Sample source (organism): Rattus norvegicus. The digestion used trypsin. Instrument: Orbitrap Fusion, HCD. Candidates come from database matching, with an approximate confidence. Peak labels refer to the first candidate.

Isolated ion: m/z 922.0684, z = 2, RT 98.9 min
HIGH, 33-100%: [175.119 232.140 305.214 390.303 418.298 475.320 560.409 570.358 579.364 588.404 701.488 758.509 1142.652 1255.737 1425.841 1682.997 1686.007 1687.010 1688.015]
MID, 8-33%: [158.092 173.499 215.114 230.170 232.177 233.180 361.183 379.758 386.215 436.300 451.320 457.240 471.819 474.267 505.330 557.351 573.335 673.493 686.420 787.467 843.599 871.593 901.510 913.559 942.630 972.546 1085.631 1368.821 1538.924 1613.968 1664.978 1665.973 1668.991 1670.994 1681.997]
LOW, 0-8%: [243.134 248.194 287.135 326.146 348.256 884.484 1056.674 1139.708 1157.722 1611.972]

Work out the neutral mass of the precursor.
The m/z less the proton mass (1.00728), all multiplied by 2, is 1842.122 Da.

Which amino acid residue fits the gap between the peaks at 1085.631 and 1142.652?
That is a gap of 57.021, so it matches glycine (G) (residue mass 57.021).

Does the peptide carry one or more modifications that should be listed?
Yes. The peptide carries the following: a TMTpro tag on the N-terminus.

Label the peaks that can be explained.
418.298	b1+
232.140	y2+
588.404	b3+
475.320	b2+
1142.652	y11+
1425.841	y14+
305.214	intact tag
390.303	a1+
758.509	b5+
1255.737	y12+
701.488	b4+
560.409	a3+
175.119	y1+
972.546	y9+
871.593	b6+
474.267	y4+
942.630	b7+
361.183	y3+
901.510	y8+
1085.631	y10+
686.420	y6+
1368.821	y13+
573.335	y5+
215.114	y2-NH3+
787.467	y7+
158.092	y1-NH3+
913.559	parent-NH3++
843.599	a6+
457.240	y4-NH3+
673.493	a4+
287.135	int(ANT)
243.134	int(IE)
884.484	y8-NH3+
1139.708	b9-H2O+
1157.722	b9+
1056.674	b8+

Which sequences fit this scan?
(tmtpro)-LGLLGLANTLVIEGR
Estimated probability: 0.99

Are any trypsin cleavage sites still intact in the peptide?
Count: 0.

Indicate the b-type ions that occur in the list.
b1, b2, b3, b4, b5, b6, b7, b8 and b9.